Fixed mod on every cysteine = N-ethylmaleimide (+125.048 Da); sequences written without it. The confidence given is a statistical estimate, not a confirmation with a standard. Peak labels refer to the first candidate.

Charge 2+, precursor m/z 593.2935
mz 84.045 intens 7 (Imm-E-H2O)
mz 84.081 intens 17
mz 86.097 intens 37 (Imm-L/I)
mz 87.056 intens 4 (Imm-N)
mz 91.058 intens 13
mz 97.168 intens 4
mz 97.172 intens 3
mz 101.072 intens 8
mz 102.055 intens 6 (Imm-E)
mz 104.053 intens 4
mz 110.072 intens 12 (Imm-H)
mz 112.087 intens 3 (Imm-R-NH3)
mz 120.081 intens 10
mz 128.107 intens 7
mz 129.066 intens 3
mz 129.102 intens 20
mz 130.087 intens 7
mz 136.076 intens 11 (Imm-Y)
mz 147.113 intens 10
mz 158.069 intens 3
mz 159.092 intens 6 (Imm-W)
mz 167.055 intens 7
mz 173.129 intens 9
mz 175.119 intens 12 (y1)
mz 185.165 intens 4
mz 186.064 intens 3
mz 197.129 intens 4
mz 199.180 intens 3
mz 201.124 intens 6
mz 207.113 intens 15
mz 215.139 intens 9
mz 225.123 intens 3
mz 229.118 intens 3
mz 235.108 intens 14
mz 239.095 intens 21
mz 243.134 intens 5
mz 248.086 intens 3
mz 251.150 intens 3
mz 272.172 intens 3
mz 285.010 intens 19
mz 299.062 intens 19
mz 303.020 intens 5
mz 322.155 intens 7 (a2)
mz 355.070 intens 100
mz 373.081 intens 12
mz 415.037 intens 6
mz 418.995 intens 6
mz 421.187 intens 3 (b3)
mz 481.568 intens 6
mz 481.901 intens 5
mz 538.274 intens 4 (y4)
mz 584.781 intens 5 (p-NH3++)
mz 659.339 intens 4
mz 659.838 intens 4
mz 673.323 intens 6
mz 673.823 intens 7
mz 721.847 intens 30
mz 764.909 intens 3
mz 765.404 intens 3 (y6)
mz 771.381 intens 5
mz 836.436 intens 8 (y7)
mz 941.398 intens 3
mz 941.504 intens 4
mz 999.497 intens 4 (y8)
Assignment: WYALNPHER
Assignment confidence: 99%
Bonds covered: 5 of 8
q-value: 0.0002
Taxon: Drosophila melanogaster
Order not fixed by the main ion series: L4-N5, P6-E8

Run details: Taxon: Drosophila melanogaster. Protease: trypsin. Fragmentation: HCD; instrument: Q Exactive Plus.